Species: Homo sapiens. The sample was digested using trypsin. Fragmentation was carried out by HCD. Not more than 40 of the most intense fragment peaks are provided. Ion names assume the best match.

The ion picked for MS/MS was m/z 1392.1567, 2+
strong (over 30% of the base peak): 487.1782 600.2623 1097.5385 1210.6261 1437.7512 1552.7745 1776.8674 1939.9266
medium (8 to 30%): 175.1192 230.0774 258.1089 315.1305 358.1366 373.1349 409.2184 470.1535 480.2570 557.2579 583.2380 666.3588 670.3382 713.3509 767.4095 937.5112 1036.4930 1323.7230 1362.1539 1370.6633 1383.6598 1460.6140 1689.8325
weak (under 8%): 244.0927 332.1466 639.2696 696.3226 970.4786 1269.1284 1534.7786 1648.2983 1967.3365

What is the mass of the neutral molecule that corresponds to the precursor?
2782.299 Da, the result of (m/z minus 1.00728) times 2.

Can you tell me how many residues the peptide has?
The peptide has 24 residues.

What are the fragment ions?
175.1192	y1+ +R
409.2184	y3+ +FS
480.2570	y4+ +A
666.3588	y6+ +SV
767.4095	y7+ +T
937.5112	y9+ +GI
1097.5385	y10+ +C(cam)
1210.6261	y11+ +I
1323.7230	y12+ +I
1437.7512	y13+ +N
1552.7745	y14+ +D
1689.8325	y15+ +H
1776.8674	y16+ +S
1939.9266	y17+ +Y
970.4786	y17++
230.0774	b2+ +(carb)-AD
358.1366	b3+ +Q
487.1782	b4+ +E
600.2623	b5+ +L
713.3509	b6+ +L
1460.6140	b12+
1534.7786	y14-H2O+
470.1535	b4-NH3+
583.2380	b5-NH3+
696.3226	b6-NH3+
1383.6598	prec-NH3++
244.0927	int DQ
258.1089	int QE
373.1349	int DQE

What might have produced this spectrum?
(carb)-ADQELLMYSHDNIIC(cam)GITSVAFSR
ID confidence: 99%

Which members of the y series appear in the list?
y1, y3, y4, y6, y7, y9, y10, y11, y12, y13, y14, y15, y16 and y17.

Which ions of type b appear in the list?
b2, b3, b4, b5, b6 and b12.